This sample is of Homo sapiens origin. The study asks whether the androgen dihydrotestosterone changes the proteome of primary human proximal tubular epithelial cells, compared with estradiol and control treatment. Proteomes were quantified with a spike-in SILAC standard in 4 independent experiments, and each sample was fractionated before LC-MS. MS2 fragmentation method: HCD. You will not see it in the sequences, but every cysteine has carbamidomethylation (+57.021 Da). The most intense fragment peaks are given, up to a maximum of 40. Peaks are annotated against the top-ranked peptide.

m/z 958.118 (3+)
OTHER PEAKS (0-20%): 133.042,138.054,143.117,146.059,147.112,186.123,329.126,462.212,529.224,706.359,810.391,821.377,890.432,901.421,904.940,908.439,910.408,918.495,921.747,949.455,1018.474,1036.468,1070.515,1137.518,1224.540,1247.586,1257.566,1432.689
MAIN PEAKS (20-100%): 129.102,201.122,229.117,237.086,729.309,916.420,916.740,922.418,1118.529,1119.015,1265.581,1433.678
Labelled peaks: y1 = 147.112 | y6 = 706.359 | y7 = 821.377 | y8 = 949.455 | y9 = 1036.468 | y10 = 1137.518 | y11 = 1224.540 | y17 2+ = 901.421 | y24 2+ = 1265.581 | b2 = 229.117 | b10 = 1070.515 | b14 = 1432.689 | y1-H2O = 129.102 | y9-H2O = 1018.474 | b12-NH3 = 1247.586 | a2 = 201.122 | immonium C(cam) = 133.042
Best hit: DLLPSGSRDEPPPASQSTSQDCSQALK as its M+1 isotope
Est. probability: 90%
Chemical formula: C117H191N35O47S | Calculated monoisotopic mass: 2870.3352 Da | Intensity explained: 45% | Cleavages seen: 11 of 26 | From protein: Transport and Golgi organization protein 1 homolog (MIA3, Q5JRA6) | Residues: 1878-1904 | Taxon: Homo sapiens | Order not shown by the fragments: D1-L2, P4-E10, P11-A14, S15-Q16, C22-L26